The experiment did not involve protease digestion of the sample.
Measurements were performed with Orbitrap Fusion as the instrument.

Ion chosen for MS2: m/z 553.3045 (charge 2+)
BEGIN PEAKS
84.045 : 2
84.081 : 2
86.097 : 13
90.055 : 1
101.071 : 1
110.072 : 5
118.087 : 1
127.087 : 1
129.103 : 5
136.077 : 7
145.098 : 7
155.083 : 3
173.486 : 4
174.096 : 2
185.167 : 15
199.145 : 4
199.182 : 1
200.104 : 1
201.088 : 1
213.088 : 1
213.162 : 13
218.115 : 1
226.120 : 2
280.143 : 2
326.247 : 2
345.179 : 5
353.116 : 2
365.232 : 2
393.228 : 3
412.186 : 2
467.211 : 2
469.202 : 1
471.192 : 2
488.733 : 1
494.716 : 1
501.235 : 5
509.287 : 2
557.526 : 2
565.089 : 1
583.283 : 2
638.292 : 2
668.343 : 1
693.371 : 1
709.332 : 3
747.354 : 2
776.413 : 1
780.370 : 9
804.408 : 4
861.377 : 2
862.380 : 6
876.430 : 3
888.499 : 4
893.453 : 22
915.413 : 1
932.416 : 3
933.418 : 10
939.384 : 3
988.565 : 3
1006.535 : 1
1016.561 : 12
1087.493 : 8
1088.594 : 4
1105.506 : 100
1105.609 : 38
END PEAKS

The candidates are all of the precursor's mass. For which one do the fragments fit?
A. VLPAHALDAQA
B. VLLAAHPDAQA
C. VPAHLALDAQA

VLLAAHPDAQA, candidate B.

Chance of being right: 99%
Labelled peaks: 90.06 (y1), 218.12 (y2), 501.24 (y5), 638.29 (y6), 709.33 (y7), 780.37 (y8), 893.45 (y9), 1006.54 (y10), 213.16 (b2), 326.25 (b3), 888.50 (b9), 1016.56 (b10), 200.10 (y2-H2O), 201.09 (y2-NH3), 876.43 (y9-NH3), 185.17 (a2), 988.57 (a10), 1105.61 (prec), 280.14 (int. AAH), 393.23 (int. LAAH), 412.19 (int. PDAQ), 84.05 (imm(Q-NH3)), 86.10 (imm(L/I)), 101.07 (imm(Q)), 110.07 (imm(H))